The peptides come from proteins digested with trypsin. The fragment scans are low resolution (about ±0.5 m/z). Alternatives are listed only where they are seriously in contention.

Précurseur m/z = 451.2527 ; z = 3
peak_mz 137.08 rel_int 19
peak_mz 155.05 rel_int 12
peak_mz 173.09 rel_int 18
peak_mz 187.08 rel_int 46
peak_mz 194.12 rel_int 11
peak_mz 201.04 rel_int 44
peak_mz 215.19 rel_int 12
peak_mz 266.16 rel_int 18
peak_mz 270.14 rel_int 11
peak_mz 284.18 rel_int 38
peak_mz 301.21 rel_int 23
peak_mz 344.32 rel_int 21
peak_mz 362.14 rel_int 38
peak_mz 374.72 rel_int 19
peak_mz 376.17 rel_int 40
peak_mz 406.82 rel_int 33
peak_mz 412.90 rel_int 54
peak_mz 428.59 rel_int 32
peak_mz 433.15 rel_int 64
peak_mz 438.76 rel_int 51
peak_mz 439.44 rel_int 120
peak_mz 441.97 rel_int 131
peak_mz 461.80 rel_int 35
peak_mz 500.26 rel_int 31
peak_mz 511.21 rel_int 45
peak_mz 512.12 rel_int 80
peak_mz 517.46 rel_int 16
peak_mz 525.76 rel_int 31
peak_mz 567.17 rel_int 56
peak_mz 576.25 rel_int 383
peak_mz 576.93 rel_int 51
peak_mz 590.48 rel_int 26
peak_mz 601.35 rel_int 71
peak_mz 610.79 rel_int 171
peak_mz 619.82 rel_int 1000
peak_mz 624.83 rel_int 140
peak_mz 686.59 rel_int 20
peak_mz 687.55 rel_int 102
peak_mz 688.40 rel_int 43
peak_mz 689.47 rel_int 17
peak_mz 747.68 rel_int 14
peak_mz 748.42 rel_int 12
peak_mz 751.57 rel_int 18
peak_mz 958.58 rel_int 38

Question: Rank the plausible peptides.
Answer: ISGK(+8)PLFTSEEK(+8)
Match confidence: near certain, 99%
Alternatives: none

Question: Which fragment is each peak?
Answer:
b2	201.04
y2	284.18
y5 2+	301.21
y4	500.26
b10-H2O 2+	525.76
y10 2+	576.25
b11-H2O 2+	590.48
y5	601.35
y11-H2O 2+	610.79
y11 2+	619.82
y6	748.42
y8	958.58

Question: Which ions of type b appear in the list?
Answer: b2.

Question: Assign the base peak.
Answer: You are looking at y11 2+ at m/z 619.82, which corresponds to the last 11 residues (SGKPLFTSEEK), charge 2+.

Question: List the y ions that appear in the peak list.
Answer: y2, y4, y5, y6, y8, y10 and y11.

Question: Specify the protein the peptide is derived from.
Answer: Peptide methionine sulfoxide reductase MsrB (msrB, A6QGX4), residues 43 to 54.